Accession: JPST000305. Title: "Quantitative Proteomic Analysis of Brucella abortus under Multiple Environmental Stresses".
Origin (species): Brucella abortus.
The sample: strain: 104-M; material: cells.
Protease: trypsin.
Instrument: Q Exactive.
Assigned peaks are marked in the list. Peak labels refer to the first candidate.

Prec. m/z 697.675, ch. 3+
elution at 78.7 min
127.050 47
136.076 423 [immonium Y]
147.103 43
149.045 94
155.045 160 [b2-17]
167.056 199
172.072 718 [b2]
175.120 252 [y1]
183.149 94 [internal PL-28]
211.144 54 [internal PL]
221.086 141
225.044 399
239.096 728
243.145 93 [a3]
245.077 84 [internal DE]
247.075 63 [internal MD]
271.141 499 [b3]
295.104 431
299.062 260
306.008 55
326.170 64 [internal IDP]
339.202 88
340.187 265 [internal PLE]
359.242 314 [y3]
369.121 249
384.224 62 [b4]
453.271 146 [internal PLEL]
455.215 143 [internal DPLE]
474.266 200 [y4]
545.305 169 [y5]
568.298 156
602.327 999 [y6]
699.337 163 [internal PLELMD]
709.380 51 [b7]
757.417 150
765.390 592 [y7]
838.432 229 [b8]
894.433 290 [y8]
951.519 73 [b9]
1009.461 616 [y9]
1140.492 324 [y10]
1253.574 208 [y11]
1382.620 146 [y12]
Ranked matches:
- GNVIDPLELMDEYGADALR, very high, 99%
Formula: C90H143N23O32S | From protein: Valine--tRNA ligase (valS, Q57DG5) | Location: 560-578 | Neutral mass: 2090.003 Da | Residues the ladder does not order: G1-N2, D5-L7, A17-L18